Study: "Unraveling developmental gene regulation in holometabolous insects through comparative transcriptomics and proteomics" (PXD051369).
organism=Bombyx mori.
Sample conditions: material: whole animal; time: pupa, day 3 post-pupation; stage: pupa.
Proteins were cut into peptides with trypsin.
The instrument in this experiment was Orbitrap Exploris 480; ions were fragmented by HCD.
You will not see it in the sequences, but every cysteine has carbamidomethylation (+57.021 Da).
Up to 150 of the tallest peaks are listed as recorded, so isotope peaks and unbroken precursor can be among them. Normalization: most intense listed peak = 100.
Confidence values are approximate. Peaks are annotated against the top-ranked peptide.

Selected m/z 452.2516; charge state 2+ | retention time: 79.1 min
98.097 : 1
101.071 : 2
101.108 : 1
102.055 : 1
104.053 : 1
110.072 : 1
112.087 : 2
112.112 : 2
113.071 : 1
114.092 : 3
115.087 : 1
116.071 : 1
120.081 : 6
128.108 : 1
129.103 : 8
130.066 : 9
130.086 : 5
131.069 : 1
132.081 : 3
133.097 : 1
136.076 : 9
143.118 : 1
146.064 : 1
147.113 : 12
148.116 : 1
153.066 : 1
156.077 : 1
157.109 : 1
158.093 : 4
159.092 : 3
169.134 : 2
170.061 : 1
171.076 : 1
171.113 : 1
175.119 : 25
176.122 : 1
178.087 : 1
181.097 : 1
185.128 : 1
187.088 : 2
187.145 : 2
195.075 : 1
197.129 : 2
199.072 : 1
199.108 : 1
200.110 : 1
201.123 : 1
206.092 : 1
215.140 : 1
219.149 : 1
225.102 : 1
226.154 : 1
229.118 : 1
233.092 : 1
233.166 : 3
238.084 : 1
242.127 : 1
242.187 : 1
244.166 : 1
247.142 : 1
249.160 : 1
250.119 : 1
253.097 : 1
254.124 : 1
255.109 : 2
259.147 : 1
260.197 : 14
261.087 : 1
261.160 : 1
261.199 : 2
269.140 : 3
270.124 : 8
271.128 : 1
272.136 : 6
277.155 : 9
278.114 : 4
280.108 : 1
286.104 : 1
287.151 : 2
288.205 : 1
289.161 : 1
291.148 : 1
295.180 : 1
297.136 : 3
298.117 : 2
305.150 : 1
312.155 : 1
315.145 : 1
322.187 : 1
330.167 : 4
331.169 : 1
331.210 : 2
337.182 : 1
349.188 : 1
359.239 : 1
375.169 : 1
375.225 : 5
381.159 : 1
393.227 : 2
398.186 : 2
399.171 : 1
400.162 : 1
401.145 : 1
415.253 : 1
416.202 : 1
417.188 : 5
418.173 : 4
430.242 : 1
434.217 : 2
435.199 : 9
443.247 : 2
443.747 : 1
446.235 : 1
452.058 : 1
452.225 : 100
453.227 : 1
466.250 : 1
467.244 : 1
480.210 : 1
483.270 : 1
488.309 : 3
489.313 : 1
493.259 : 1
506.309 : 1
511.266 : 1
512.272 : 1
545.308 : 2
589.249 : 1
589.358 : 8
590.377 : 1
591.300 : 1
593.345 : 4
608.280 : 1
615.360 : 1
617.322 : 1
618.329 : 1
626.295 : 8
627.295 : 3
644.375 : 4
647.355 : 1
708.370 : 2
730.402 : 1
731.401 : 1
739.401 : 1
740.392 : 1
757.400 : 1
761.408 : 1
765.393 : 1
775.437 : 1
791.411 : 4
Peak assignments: 101.07 is a1, 101.11 is imm K, 129.10 is y1-H2O, 130.09 is y1-NH3, 147.11 is y1, 148.12 is y1 M+1, 159.09 is imm W, 242.19 is y2-H2O, 260.20 is y2, 261.20 is y2 M+1, 287.15 is a2, 295.18 is y5²⁺, 297.14 is b2-H2O, 298.12 is b2-NH3, 312.16 is internal TLD-H2O, 315.15 is b2, 330.17 is internal TLD, 331.17 is internal TLD M+1, 375.23 is y3, 398.19 is b3-H2O, 399.17 is b3-NH3, 443.25 is precursor-H2O²⁺, 443.75 is precursor-H2O²⁺ M+1, 488.31 is y4, 489.31 is y4 M+1, 511.27 is b4-H2O, 512.27 is b4-H2O M+1, 589.36 is y5, 626.30 is b5-H2O, 627.30 is b5-H2O M+1, 775.44 is y6
Top candidate: QWTLDLK - very high, 99%
Formula: C42H66N10O12
Error: +2.7 ppm
Explained intensity: 24%
Neutral mass: 902.489 Da
Another precursor seems to contribute: LFVVDVGR, charge 2, m/z 452.77; its peaks: 175.12 is y1, 261.16 is b2, 331.21 is y3, 446.24 is y4, 545.31 is y5, 644.38 is y6